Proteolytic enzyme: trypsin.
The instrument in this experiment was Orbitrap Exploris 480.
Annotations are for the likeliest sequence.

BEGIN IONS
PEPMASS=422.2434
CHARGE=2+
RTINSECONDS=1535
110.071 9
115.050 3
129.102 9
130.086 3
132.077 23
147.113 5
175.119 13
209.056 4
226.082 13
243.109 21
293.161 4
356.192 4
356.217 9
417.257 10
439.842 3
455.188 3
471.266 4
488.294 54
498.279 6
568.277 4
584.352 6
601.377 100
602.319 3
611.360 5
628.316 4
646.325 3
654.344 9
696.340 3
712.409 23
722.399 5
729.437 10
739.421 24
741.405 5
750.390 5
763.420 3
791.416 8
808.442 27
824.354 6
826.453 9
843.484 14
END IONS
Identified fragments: 175.119 [y1 +R] | 417.257 [y3 +NK] | 488.294 [y4 +A] | 601.377 [y5 +L] | 729.437 [y6 +Q] | 243.109 [b2 +NQ] | 356.192 [b3 +L] | 471.266 [y4-NH3] | 584.352 [y5-NH3] | 712.409 [y6-NH3] | 226.082 [b2-NH3] | 843.484 [prec]
Peptide candidates:
- NQLANKR (confidence 0.99)
Chemical formula: C34H62N14O11; Precursor error: -0.0 ppm; Matched intensity: 57%; Cleavages seen: 5 of 6; Precursor neutral mass: 842.472 Da; Order not shown by the fragments: N5-K6